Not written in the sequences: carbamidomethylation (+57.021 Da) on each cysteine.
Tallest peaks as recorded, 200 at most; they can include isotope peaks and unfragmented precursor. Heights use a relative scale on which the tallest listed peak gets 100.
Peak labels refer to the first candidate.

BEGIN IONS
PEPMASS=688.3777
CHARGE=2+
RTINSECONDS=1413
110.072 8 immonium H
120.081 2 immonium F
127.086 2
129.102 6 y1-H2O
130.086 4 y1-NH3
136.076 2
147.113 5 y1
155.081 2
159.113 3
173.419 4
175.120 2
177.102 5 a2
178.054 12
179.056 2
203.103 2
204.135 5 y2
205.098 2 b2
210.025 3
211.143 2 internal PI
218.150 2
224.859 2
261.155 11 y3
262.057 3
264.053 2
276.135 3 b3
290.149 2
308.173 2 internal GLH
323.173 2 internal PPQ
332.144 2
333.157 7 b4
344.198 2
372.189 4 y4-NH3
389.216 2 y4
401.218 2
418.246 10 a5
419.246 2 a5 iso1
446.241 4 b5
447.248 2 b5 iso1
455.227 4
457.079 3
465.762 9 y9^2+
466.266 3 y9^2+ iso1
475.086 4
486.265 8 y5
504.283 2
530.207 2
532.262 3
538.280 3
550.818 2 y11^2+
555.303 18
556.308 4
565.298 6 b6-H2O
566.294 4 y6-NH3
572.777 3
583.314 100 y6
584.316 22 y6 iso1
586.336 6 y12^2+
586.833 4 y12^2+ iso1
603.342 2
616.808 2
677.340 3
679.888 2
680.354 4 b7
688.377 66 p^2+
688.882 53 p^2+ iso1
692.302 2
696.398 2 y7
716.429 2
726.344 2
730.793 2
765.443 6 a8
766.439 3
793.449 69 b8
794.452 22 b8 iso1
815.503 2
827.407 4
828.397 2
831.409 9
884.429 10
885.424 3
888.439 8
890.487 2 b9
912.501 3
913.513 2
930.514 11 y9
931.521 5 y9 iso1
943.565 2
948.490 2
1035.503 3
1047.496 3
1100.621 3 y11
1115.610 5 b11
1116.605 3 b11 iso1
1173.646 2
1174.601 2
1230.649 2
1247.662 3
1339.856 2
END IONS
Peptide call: GFAGLHPIPPQGGK [near certain]
Mods: none
Chemical formula: C64H98N18O16
Calculated mass: 1374.7408 Da
Intensity explained: 74%
Bonds covered: 11 of 13
Protein match: Constitutive coactivator of PPAR-gamma-like protein 2 (FAM120C, Q9NX05)
Protein positions: 944-957
Residues the ladder does not order: G1-F2, H6-P7

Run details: The biological material was derived from Homo sapiens. Recorded for this sample: material: nucleus pulposus cells; treatment: antibody immunoprecipitation; extract: co-immunoprecipitate, SDS-PAGE in-gel digest. Digestion: trypsin. MS/MS on Q Exactive, fragmentation by HCD.